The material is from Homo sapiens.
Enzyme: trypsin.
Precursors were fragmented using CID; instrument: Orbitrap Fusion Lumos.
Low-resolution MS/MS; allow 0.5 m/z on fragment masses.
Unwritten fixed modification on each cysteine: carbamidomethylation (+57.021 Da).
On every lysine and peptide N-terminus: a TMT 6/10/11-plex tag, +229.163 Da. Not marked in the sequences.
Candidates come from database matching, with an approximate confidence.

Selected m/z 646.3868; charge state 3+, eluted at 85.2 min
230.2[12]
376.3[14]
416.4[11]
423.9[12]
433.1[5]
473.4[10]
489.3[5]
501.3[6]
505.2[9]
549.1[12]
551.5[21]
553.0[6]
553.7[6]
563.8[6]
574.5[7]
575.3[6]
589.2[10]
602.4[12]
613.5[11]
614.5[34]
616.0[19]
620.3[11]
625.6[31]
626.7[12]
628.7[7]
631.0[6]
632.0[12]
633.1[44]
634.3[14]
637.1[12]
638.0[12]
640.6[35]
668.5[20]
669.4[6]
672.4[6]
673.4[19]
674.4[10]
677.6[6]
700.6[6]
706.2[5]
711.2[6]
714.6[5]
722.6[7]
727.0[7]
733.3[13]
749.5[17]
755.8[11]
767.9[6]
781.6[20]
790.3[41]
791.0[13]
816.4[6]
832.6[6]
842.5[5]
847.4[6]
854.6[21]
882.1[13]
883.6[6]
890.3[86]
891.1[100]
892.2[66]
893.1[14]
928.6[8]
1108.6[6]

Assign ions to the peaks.
633.1: y7²⁺ | 790.3: y10²⁺ | 640.6: p-H2O³⁺ | 668.5: y8²⁺ | 781.6: b10²⁺ | 673.4: b4 | 376.3: y1 | 602.4: b3 | 423.9: y3²⁺ | 549.1: y5²⁺ | 416.4: b2 | 674.4: b4 13C | 928.6: b7 | 574.5: a3

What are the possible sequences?
EGWAPASYLKK (0.99)